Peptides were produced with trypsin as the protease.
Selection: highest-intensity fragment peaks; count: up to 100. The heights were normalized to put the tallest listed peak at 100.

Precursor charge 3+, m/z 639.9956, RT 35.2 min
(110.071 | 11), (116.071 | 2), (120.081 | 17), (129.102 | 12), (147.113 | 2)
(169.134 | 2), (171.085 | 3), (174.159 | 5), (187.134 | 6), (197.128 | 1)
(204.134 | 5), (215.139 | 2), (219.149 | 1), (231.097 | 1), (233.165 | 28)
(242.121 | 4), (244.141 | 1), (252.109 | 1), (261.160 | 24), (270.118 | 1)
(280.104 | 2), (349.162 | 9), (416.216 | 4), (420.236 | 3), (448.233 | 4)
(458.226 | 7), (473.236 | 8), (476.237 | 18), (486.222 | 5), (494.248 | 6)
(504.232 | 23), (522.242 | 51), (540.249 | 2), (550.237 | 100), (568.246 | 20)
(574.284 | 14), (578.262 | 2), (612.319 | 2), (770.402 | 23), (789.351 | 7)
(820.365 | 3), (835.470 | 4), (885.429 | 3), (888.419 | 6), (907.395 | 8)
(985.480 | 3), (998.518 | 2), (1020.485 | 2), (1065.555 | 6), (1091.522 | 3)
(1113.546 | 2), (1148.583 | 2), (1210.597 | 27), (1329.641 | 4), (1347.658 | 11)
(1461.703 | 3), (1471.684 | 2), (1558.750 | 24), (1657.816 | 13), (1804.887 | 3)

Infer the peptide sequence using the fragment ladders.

With a charge of 3+, the precursor at m/z 639.9956 amounts to 1916.965 Da as a neutral molecule.

y-ion ladder, read starting at the C-terminus, from H2O plus a proton (19.018):
y1 147.113: +128.095 = K
y2 204.134: +57.021 = G
y4 416.216: +212.082 = a gap that fits D + P (order open)
y5 473.236: +57.020 = G
y6 574.284: +101.048 = T
y8 770.402: +196.118 = a gap that fits P + V (order open)
y9 885.429: +115.027 = D
y10 998.518: +113.089 = L/I
y11 1113.546: +115.028 = D
y12 1210.597: +97.051 = P
y13 1347.658: +137.061 = H
y14 1461.703: +114.045 = N
y15 1558.750: +97.047 = P
y16 1657.816: +99.066 = V
y17 1804.887: +147.071 = F
Step from the last y ion to MH+: 113.09 = L/I

b series, reading in from the N-terminus, initial value a proton (1.007):
b2 261.160: +260.153 = a gap that fits F + L/I (order open)
b? 1148.583: +887.423 = a gap of unknown composition

That gives LFVPNHPDLD<gap 196.118>TG<gap 212.082>GK; these steps do not settle the rest. Mass does not tell L from I, so L stands for either.

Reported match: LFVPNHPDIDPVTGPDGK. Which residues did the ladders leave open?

Gap 196.118 -> PV (196.121)
Gap 212.082 -> PD (212.080)
Total: 1916.963 Da calculated, 1916.965 Da from the precursor.

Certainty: high, 99%
What each peak is: [(147.113, "y1"), (204.134, "y2"), (416.216, "y4"), (473.236, "y5"), (574.284, "y6"), (770.402, "y8"), (885.429, "y9"), (998.518, "y10"), (1113.546, "y11"), (1210.597, "y12"), (1347.658, "y13"), (1461.703, "y14"), (1558.750, "y15"), (1657.816, "y16"), (1804.887, "y17"), (261.160, "b2"), (1148.583, "b10"), (129.102, "y1-H2O"), (1329.641, "y13-H2O"), (233.165, "a2"), (169.134, "internal VP-CO"), (197.128, "internal VP"), (252.109, "internal NH"), (349.162, "internal PNH"), (448.233, "internal VPNH"), (110.071, "H immonium"), (120.081, "F immonium")]